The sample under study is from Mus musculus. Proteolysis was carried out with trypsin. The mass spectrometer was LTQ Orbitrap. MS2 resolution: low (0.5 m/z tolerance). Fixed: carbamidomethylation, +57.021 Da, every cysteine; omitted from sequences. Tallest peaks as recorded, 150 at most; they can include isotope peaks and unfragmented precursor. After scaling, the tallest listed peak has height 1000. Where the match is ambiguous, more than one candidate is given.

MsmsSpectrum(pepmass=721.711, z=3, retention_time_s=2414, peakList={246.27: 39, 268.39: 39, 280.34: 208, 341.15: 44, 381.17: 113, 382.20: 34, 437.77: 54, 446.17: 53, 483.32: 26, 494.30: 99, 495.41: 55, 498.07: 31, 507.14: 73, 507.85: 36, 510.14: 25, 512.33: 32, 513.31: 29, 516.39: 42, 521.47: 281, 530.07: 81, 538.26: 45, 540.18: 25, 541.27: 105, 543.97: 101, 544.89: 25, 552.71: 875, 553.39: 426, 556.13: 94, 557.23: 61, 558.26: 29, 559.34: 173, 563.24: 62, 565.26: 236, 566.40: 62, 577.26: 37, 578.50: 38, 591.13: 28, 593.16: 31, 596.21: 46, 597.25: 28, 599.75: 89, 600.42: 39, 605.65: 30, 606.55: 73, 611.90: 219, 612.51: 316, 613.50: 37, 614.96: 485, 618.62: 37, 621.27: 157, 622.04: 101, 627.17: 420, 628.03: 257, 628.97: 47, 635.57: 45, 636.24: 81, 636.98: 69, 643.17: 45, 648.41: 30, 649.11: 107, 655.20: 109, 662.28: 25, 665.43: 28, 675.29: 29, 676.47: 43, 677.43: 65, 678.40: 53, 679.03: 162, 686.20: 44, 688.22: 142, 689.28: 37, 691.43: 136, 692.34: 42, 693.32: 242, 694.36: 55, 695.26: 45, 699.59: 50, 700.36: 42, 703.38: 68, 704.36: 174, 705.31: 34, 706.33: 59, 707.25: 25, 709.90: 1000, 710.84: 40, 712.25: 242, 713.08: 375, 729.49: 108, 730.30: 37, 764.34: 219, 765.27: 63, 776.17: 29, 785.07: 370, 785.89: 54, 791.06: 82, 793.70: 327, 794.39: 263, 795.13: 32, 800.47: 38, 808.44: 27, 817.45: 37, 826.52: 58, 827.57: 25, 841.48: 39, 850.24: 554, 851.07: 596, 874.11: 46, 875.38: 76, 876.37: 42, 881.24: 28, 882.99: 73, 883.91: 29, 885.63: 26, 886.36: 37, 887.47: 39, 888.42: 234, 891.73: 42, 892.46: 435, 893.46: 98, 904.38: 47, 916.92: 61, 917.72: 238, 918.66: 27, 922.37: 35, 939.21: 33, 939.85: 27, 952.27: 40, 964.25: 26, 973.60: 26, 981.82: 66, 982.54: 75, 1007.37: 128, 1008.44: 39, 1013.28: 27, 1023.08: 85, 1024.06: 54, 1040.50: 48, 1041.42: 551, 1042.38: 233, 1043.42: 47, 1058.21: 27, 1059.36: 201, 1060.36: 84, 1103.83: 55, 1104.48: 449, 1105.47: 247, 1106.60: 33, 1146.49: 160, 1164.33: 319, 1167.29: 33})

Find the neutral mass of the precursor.
The value is 2162.111 Da, the product of (m/z − 1.00728) and 3.

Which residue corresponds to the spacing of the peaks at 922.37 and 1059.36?
Between the peaks lies a gap of 136.99, matching histidine (H), for which the residue mass is 137.06.

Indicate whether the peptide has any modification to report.
Yes, the peptide carries a heavy SILAC label on K4 and a heavy SILAC label on R19.

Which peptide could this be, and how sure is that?
EAEK(+6)LESEHPDQAQAILSR(+6)
Confidence in the match: near certain

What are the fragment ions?
y3 381.17, y3 isotope 382.20, y4 494.30, b9²⁺ 530.07, y10²⁺ 552.71, y5 565.26, y5 isotope 566.40, b5 577.26, y11²⁺ 621.27, b11²⁺ 636.24, y17³⁺ 655.20, b6-H2O 688.22, b12-H2O²⁺ 691.43, y6 693.32, y6 isotope 694.36, b6 706.33, b6 isotope 707.25, y13²⁺ 729.49, y7 764.34, y14²⁺ 793.70, y15²⁺ 850.24, y8 892.46, y8 isotope 893.46, b8-H2O 904.38, y16²⁺ 917.72, b8 922.37, y9 1007.37, b9-H2O 1041.42, b9-H2O isotope 1042.38, b9 1059.36, b9 isotope 1060.36, y10 1104.48, y10 isotope 1105.47

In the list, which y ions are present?
y3, y4, y5, y6, y7, y8, y9, y10, y11, y13, y14, y15, y16 and y17.